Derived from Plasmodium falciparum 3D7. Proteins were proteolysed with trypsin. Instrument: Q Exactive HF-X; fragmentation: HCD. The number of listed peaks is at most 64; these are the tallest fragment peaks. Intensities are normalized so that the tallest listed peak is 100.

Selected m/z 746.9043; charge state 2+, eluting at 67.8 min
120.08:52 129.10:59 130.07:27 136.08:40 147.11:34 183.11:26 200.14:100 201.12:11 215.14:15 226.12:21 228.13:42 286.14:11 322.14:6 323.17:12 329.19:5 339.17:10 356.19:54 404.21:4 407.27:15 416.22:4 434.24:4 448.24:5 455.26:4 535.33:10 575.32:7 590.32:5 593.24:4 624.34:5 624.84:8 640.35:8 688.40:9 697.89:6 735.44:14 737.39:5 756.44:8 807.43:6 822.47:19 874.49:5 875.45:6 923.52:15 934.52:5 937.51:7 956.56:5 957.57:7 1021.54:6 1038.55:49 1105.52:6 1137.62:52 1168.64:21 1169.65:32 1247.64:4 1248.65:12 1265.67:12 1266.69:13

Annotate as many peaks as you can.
[(147.11, "y1 +K"), (407.27, "y3 +FI"), (535.33, "y4 +Q"), (735.44, "y6 +SI"), (822.47, "y7 +S"), (923.52, "y8 +T"), (1038.55, "y9 +D"), (1137.62, "y10 +V"), (1265.67, "y11 +Q"), (228.13, "b2 +NL"), (356.19, "b3 +Q"), (455.26, "b4 +V"), (129.10, "y1-H2O"), (1248.65, "y11-NH3"), (624.34, "y11-H2O++"), (339.17, "b3-NH3"), (200.14, "a2"), (183.11, "int SI-H2O"), (201.12, "int SI"), (329.19, "int SIQ"), (120.08, "imm(F)"), (1266.69, "y11 isotope")]

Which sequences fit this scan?
1) NLQVDTSSIQFIK - firm

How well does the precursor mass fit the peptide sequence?
Expected m/z 746.9039; deviation +0.5 ppm.

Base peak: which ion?
The ion a2 gives the peak at m/z 200.14; it corresponds to the first 2 residues (NL), charge 1+, minus CO.